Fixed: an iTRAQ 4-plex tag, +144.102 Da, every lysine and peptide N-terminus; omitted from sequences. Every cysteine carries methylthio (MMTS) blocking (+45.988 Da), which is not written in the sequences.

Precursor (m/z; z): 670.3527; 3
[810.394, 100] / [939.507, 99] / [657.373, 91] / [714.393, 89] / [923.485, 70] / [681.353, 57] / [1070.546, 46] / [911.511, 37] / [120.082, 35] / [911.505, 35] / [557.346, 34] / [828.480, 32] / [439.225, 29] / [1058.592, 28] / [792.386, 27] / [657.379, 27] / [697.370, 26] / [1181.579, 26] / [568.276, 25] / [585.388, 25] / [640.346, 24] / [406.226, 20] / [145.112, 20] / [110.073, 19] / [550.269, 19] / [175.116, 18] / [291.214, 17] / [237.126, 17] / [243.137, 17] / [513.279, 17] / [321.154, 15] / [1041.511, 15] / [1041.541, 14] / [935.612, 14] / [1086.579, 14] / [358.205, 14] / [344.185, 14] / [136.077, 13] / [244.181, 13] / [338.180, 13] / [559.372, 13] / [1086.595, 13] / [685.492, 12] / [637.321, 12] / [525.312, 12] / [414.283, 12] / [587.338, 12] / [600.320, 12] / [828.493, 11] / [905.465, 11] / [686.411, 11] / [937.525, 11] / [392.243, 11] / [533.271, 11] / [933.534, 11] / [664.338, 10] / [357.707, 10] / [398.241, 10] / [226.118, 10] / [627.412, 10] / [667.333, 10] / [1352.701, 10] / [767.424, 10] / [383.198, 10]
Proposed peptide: IRAGDGPQFLELETYR (confident)
Molecular formula: C87[13C]3H141N24[15N]O27 | Explained intensity: 58% | Bond coverage: 11 of 15 | Species: Acidithiobacillus ferrooxidans | Measured neutral mass: 2008.036 Da | Order not fixed by the main ion series: I1-D5
Fragment assignments: imm(F) 120.082; imm(Y) 136.077; y1 175.116; int PQ 226.118; y2-NH3 321.154; y2 338.180; b6++ 357.707; b7++ 406.226; y3 439.225; y4-H2O 550.269; y4 568.276; b5-NH3 640.346; b5 657.379; y5-NH3 664.338; y5 681.353; b6-NH3 697.370; b6 714.393; y6-H2O 792.386; y6 810.394; y7-H2O 905.465; a8 911.511; y7 923.485; b8 939.507; y8 1070.546; b9 1086.579; y9-NH3 1181.579; y11 1352.701

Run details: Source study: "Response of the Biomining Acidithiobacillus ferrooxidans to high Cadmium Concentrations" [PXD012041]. The sample was taken from Acidithiobacillus ferrooxidans ATCC 53993. Recorded for this sample: strain: ATCC 53993; material: cells; itraq mix: control (114), adapted to 100 mM CdSO4 (115), 60 min shock in 75 mM CdSO4 (116). The digest was prepared with trypsin. Note that the instrument was TripleTOF 5600.